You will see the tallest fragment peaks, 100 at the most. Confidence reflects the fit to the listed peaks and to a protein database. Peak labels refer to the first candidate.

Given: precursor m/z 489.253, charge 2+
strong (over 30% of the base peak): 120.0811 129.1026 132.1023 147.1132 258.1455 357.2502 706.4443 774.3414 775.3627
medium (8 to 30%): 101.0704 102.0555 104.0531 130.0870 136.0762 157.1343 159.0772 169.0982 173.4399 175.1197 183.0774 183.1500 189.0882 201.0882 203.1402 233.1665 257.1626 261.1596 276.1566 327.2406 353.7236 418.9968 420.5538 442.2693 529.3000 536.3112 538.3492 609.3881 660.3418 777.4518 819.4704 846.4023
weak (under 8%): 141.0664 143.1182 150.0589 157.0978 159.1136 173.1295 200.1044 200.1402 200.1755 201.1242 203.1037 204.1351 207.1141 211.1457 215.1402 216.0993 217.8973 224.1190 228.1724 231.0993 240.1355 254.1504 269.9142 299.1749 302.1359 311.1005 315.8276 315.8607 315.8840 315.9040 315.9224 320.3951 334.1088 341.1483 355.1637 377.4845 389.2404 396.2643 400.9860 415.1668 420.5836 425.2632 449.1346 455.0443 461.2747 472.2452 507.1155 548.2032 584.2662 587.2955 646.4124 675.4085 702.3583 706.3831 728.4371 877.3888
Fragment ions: 104.05 imm(M); 132.10 y1; 200.18 a2; 203.14 y2; 211.15 b2-NH3; 228.17 b2; 302.14 internal VDS; 327.24 b3; 334.11 internal DSM; 442.27 b4; 449.13 internal DSMD; 529.30 b5; 660.34 b6; 775.36 b7; 846.40 b8
Top hit: KVVDSMDAL 99%
Chemical formula: C41H72N10O15S
Monoisotopic mass: 976.4899 Da
Share of listed intensity explained: 22%
Cleavages seen: 7 of 8
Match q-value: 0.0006
Source protein: Large ribosomal subunit protein uL29m (MRPL47, Q9HD33)
Precursor neutral mass: 976.491 Da
Residues whose order the peaks leave open: K1-V2

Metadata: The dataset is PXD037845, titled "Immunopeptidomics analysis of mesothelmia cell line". Biological source: Homo sapiens. No protease was added before measurement. Instrument: Orbitrap Fusion.